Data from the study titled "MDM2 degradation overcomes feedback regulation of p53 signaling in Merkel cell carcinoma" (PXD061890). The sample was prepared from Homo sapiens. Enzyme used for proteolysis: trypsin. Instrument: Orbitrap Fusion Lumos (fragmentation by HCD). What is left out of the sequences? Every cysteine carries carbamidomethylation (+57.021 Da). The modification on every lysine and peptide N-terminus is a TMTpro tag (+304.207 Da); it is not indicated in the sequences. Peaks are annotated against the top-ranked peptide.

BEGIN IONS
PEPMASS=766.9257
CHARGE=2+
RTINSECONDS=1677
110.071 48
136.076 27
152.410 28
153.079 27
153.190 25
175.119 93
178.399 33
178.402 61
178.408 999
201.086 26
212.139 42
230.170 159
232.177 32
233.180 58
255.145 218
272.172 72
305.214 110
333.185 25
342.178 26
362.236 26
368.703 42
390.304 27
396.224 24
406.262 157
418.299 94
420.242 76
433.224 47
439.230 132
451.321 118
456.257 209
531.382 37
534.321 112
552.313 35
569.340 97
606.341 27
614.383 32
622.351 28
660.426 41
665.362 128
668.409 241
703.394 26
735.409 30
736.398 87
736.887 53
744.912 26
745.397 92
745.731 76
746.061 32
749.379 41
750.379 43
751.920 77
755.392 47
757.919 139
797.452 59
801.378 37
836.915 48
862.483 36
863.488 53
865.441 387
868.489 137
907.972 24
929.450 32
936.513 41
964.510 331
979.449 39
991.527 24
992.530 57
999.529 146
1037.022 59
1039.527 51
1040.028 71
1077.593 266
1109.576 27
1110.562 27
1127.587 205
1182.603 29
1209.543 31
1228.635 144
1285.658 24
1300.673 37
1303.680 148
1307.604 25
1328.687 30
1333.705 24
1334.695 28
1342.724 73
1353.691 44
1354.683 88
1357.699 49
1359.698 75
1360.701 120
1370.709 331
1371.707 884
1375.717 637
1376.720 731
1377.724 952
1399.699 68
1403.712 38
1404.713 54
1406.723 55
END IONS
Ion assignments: y1 +R 175.12, y2 +P 272.17, y4 +PS 456.26, y5 +L 569.34, y6 +V 668.41, y7 +E 797.45, y8 +A 868.49, y9 +M 999.53, y10 +Q 1127.59, b1 +T 406.26, b2 +Q 534.32, b3 +M 665.36, b4 +A 736.40, b5 +E 865.44, b6 +V 964.51, b7 +L 1077.59, y2-NH3 255.15, y3-NH3 342.18, y4-NH3 439.23, y5-NH3 552.31, y10-H2O 1109.58, y10-NH3 1110.56, a6 936.51, precursor-H2O++ 757.92, whole tag 305.21
Hits:
- TQMAEVLPSPR [confident]
Modified residues: only the fixed ones
Molecular formula: C60[13C]7H114N16[15N]2O20S
Calculated monoisotopic mass: 1531.8353 Da
Precursor error: +1.0 ppm
Share of listed intensity explained: 30%
Backbone bonds with an ion: 9 of 10
Organism: Homo sapiens
Precursor neutral mass: 1531.837 Da
Residues whose order the peaks leave open: P8-S9